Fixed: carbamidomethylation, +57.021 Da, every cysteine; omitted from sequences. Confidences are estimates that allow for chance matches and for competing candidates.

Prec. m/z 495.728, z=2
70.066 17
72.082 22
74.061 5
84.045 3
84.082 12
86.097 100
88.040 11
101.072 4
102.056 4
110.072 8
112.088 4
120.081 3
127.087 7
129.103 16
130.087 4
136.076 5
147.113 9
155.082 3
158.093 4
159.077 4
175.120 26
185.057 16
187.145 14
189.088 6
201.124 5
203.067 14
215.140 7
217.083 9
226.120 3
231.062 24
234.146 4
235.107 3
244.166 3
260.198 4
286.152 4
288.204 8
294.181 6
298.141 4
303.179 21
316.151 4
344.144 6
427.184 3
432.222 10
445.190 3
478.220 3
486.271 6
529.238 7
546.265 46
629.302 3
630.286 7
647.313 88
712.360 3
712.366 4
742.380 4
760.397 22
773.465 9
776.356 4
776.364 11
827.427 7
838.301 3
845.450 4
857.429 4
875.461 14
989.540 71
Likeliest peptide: DDLTNEQR [confident]
Monoisotopic mass: 989.4414 Da; Intensity explained: 58%; Bond coverage: 6 of 7; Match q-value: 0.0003; Order taken from the database: none
What each peak is:
| m/z | ion |
|---|---|
| 175.120 | y1 |
| 303.179 | y2 |
| 432.222 | y3 |
| 546.265 | y4 |
| 647.313 | y5 |
| 760.397 | y6 |
| 231.062 | b2 |
| 344.144 | b3 |
| 445.190 | b4 |
| 158.093 | y1-NH3 |
| 286.152 | y2-NH3 |
| 529.238 | y4-NH3 |
| 629.302 | y5-H2O |
| 630.286 | y5-NH3 |
| 742.380 | y6-H2O |
| 427.184 | b4-H2O |
| 88.040 | a1 |
| 203.067 | a2 |
| 316.151 | a3 |
| 187.145 | internal-LT-CO |
| 215.140 | internal-LT |
| 74.061 | T immonium |
| 84.045 | E-H2O immonium |
| 86.097 | L/I immonium |
| 101.072 | Q immonium |
| 102.056 | E immonium |
| 112.088 | R-NH3 immonium |

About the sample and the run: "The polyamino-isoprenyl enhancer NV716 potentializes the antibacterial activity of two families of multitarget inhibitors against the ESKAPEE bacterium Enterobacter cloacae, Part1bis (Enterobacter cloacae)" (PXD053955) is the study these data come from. Source species: Enterobacter cloacae. Recorded for this sample: strain: ATCC 23355; material: cell lysate; extract: streptavidin enrichment of click-labelled proteins. Cleavage enzyme: trypsin. Analysis was carried out on Q Exactive Plus. Fragments with a clear isotope pattern were recalculated as singly charged ions.